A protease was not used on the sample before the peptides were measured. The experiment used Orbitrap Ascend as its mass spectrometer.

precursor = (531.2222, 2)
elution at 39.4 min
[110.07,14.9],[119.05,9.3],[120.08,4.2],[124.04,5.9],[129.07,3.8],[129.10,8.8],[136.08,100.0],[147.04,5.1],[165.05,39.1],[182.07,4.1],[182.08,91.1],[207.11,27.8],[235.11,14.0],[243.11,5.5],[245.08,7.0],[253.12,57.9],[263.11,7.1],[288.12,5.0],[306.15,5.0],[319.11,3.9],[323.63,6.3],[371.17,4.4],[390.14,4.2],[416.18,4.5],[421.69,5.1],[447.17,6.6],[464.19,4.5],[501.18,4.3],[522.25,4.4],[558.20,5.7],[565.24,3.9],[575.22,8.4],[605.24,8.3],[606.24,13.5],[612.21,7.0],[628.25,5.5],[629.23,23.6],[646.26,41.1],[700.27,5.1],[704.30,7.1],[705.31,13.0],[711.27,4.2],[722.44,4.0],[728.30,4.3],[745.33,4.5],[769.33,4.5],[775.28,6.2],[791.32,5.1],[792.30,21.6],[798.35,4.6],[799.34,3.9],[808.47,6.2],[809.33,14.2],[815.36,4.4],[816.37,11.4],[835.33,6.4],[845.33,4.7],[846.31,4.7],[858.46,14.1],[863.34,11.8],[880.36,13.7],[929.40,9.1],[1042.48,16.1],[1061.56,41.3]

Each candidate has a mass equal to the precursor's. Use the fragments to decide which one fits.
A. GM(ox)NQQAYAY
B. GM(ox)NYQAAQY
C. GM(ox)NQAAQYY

A, namely GM(ox)NQQAYAY. Matches among the b and y ions: 9 for A, 3 for B and 4 for C.

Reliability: 99%
Interpreted peaks:
* 182.08 = y1
* 253.12 = y2
* 416.18 = y3
* 319.11 = b3
* 447.17 = b4
* 575.22 = b5
* 646.26 = b6
* 809.33 = b7
* 880.36 = b8
* 235.11 = y2-H2O
* 558.20 = b5-NH3
* 628.25 = b6-H2O
* 629.23 = b6-NH3
* 745.33 = b7-CH4SO
* 791.32 = b7-H2O
* 792.30 = b7-NH3
* 816.37 = b8-CH4SO
* 863.34 = b8-NH3
* 243.11 = NQ internal
* 306.15 = AYA internal
* 371.17 = NQQ internal
* 390.14 = M(ox)NQ internal
* 136.08 = imm Y